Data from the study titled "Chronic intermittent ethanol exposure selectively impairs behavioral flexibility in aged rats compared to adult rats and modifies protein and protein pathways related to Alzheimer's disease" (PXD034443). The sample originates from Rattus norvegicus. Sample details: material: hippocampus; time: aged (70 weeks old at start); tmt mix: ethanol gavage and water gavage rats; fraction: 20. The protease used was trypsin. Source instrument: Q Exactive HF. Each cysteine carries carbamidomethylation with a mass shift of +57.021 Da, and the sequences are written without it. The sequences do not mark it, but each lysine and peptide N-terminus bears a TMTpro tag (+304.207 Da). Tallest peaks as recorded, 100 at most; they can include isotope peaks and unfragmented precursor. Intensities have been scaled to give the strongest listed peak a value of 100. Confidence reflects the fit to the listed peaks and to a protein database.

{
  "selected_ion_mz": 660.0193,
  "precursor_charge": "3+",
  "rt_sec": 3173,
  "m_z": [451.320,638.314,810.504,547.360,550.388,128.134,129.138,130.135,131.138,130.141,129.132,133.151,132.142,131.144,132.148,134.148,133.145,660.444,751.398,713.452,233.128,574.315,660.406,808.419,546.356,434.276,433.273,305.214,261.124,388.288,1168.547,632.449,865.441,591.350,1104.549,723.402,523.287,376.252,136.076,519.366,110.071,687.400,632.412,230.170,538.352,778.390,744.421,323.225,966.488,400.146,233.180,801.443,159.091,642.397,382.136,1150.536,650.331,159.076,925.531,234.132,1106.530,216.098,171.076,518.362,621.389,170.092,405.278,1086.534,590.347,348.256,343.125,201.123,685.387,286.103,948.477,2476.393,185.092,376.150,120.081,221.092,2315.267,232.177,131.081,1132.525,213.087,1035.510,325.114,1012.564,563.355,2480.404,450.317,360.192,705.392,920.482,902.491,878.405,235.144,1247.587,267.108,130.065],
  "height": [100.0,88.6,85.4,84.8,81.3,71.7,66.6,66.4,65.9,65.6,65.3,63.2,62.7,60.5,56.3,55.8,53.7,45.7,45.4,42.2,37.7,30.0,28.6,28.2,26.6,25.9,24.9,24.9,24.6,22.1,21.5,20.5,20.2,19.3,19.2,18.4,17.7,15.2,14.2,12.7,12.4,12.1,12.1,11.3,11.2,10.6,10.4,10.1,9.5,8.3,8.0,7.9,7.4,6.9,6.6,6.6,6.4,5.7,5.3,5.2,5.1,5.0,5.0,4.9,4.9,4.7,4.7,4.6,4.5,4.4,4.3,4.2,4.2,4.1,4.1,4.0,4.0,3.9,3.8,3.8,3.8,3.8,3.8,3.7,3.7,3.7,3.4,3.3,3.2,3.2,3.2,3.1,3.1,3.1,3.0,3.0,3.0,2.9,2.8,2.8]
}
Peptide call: AM(+15.99)DIGGTSDPYVK (prob. 99%)
Elemental formula: C74[13C]14H142N16[15N]4O28S
Theoretical neutral mass: 1977.0374 Da
Matched intensity: 75%
From protein: Synaptotagmin-7 (Syt7, Q62747)
Organism: Rattus norvegicus
Observed mass: 1977.036 Da
Residues whose order the peaks leave open: none
Annotation:
  128.134 tag reporter
  129.132 tag reporter
  129.138 tag reporter
  130.135 tag reporter
  130.141 tag reporter
  131.081 internal-GT-CO
  131.138 tag reporter
  131.144 tag reporter
  132.142 tag reporter
  132.148 tag reporter
  133.145 tag reporter
  133.151 tag reporter
  134.148 tag reporter
  136.076 Imm-Y
  159.076 internal-GT
  185.092 internal-DP-CO
  213.087 internal-DP
  216.098 internal-GGT
  233.128 internal-PY-CO
  234.132 internal-PY-CO 13C
  261.124 internal-PY
  305.214 tag ion
  348.256 a1
  360.192 internal-PYV
  376.150 internal-DPY
  376.252 b1
  451.320 y1
  523.287 b2
  550.388 y2
  574.315 b3-CH4SO
  638.314 b3
  687.400 b4-CH4SO
  713.452 y3
  723.402 a4
  744.421 b5-CH4SO
  751.398 b4
  801.443 b6-CH4SO
  808.419 b5
  810.504 y4
  865.441 b6
  902.491 b7-CH4SO
  925.531 y5
  948.477 b7-H2O
  966.488 b7
  1012.564 y6
  1035.510 b8-H2O
  1104.549 b9-CH4SO
  1150.536 b9-H2O
  1168.547 b9
  1247.587 b10-H2O